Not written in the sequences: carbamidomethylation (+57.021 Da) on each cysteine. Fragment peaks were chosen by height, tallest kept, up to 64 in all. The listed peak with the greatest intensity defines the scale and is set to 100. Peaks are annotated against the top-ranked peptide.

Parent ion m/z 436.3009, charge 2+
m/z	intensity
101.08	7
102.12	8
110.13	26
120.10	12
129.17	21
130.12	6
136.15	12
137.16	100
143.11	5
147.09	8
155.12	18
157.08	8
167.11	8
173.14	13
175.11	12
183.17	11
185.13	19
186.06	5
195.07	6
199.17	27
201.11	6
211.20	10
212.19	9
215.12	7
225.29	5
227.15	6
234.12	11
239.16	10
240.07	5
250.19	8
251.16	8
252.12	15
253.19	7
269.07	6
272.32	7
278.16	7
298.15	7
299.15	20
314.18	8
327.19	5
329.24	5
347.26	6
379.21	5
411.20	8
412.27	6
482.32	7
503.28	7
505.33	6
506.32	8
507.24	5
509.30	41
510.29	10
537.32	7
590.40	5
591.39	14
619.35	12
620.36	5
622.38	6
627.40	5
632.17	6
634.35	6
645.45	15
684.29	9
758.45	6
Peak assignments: 155.12 y1+ +K[+8.0142], 212.19 y2+ +G, 299.15 y3+ +S, 509.30 y5+ +PI, 645.45 y6+ +K[+8.0142], 758.45 y7+ +L, 227.15 b2+ +LL, 137.16 y1-H2O+, 195.07 y2-NH3+, 627.40 y6-H2O+, 199.17 a2+, 510.29 y5+ 13C
First choice: LLK[+8.0142]PISGK[+8.0142] [near certain]
Modifications: a heavy SILAC label on K3 and a heavy SILAC label on K8
Chemical formula: C28[13C]12H74N6[15N]4O10
Precursor error: -0.1 ppm
Intensity explained: 37%
Bonds covered: 6 of 7
Source protein: Histone-lysine N-methyltransferase NSD2 (NSD2, O96028)
Measured neutral mass: 870.587 Da
Stretches of unproven order: P4-I5

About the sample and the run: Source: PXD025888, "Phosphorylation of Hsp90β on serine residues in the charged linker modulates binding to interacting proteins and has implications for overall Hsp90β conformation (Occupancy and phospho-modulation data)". The specimen is from Homo sapiens. For these measurements the instrument was Orbitrap Fusion. Fragments were measured at unit resolution, so match them within 0.5 m/z.